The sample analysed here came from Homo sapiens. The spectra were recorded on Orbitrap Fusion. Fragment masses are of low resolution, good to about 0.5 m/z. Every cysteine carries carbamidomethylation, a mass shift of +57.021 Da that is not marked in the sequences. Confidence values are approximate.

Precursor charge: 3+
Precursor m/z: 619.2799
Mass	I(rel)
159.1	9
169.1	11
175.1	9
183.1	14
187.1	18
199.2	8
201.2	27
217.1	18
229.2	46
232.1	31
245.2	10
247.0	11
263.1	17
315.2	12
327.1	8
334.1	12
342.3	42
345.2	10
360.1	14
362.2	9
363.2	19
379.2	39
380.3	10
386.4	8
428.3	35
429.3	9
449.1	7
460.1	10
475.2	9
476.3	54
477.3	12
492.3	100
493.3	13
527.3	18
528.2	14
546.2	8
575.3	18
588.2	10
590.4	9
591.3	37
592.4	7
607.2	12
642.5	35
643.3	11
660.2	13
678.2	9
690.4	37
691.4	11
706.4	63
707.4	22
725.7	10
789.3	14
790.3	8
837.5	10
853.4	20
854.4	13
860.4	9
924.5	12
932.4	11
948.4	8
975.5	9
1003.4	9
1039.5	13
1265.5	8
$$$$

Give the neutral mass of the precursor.
That works out to 1854.818 Da: (m/z − 1.00728) × 3.

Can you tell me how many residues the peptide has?
17 residues.

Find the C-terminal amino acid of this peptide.
R, arginine.

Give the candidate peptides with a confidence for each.
LDLMDAGTDAM(ox)DVLM(ox)GR (confidence 0.99)

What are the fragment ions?
- 175.1: y1
- 201.2: a2
- 229.2: b2
- 232.1: y2
- 342.3: b3
- 362.2: y3-NH3
- 379.2: y3
- 380.3: y3 iso1
- 475.2: y4-NH3
- 492.3: y4
- 493.3: y4 iso1
- 588.2: b5
- 590.4: y11-H2O^2
- 591.3: y5
- 592.4: y5 iso1
- 706.4: y6
- 707.4: y6 iso1
- 853.4: y7
- 854.4: y7 iso1
- 924.5: y8
- 932.4: b9
- 1003.4: b10
- 1039.5: y9
- 1265.5: b12

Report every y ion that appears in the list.
y1, y2, y3, y4, y5, y6, y7, y8 and y9.

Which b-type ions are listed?
b2, b3, b5, b9, b10 and b12.

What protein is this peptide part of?
Dynamin-1-like protein (DNM1L, O00429), residues 217 to 233.

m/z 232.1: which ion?
m/z 232.1 is labelled y2, which refers to the last 2 residues (GR), charge 1+.